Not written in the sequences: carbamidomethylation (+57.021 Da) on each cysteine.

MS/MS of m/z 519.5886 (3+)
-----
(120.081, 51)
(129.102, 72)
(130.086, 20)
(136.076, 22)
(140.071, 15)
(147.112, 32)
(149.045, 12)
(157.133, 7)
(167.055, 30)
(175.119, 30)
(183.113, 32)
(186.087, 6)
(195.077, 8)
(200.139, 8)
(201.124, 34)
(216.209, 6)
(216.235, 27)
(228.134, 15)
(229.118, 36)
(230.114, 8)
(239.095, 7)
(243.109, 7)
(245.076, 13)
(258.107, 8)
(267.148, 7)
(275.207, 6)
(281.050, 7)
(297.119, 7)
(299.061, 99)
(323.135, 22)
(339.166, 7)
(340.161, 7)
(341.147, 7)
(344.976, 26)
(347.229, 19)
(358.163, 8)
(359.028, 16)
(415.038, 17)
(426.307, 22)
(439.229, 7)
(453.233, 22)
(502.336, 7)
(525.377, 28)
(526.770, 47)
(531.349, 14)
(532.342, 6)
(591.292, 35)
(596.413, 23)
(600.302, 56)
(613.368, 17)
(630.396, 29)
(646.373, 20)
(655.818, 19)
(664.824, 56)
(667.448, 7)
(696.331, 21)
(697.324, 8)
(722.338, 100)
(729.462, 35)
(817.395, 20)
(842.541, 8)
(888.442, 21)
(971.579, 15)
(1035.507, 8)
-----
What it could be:
* LDEFFASRPTSMR (99%)
Mods: none
Mass error: -0.9 ppm
Explained intensity: 38%
Cleavages seen: 7 of 12
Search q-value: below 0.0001
From protein: Putative competence-damage inducible protein (cinA, Q8DRX2)
Position in protein: 99-111
Order not shown by the fragments: A6-R8, P9-M12
Fragment matches: immonium F (120.081), y1 (175.119), a2 (201.124), b2 (229.118), b3 (358.163), y8 2+ (453.233), y9 2+ (526.770), y5 (591.292), y10 2+ (600.302), y11-H2O 2+ (655.818), y11 2+ (664.824), y12 2+ (722.338), y7-NH3 (817.395), y8-NH3 (888.442), y9-NH3 (1035.507)

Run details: The sample material stems from Streptococcus mutans serotype C. Sample details: material: cytoplasmic membrane; medium: Terleckyj defined medium; genotype: sfp deletion. Proteins were proteolysed with trypsin. Spectra were acquired on Q Exactive HF.